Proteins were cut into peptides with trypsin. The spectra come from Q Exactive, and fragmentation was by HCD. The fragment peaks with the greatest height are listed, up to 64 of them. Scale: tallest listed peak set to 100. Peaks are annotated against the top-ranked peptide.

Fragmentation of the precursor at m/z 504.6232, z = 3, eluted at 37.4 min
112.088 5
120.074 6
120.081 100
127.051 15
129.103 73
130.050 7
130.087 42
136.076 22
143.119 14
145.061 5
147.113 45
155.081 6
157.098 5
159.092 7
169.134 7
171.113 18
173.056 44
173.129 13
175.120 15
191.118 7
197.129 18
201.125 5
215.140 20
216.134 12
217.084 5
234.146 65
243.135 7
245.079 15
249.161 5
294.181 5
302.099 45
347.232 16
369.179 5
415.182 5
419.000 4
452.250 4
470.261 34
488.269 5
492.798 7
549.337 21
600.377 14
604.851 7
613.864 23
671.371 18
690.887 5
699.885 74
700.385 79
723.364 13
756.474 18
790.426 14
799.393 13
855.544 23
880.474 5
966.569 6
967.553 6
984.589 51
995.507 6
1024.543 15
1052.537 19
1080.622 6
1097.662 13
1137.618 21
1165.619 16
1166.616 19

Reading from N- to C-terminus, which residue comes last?
Lysine, K.

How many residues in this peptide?
Number of residues: 14.

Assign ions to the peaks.
y1+ +K: 147.113
y2+ +S: 234.146
y3+ +I: 347.232
y6+ +PGV: 600.377
y7+ +R: 756.474
y8+ +V: 855.544
y9+ +E: 984.589
y9++: 492.798
y10+ +I: 1097.662
y10++: 549.337
y11++ +E: 613.864
y12++ +D: 671.371
y13++ +G: 699.885
b2+ +IG: 171.113
b4+ +DE: 415.182
b11+: 1165.619
y1-H2O+: 129.103
y1-NH3+: 130.087
y2-H2O+: 216.134
y4-NH3++: 215.140
y9-H2O+: 966.569
y9-NH3+: 967.553
y11-H2O++: 604.851
y13-H2O++: 690.887
a2+: 143.119
internal GD-CO: 145.061
internal PG: 155.081
internal GV: 157.098
internal GD: 173.056
internal IS-CO: 173.129
internal IS: 201.125
internal DE-CO: 217.084
internal EI: 243.135
internal DE: 245.079
internal GDE: 302.099
R-NH3 immonium: 112.088
y13++ isotope: 700.385
b11+ isotope: 1166.616

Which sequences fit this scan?
IGDEIEVRPGVISK
Assignment confidence: very strong

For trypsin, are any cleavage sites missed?
Missed sites: 0.

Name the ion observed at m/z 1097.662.
The peak at m/z 1097.662 is assigned to y10+, which represents the last 10 residues (IEVRPGVISK), charge 1+.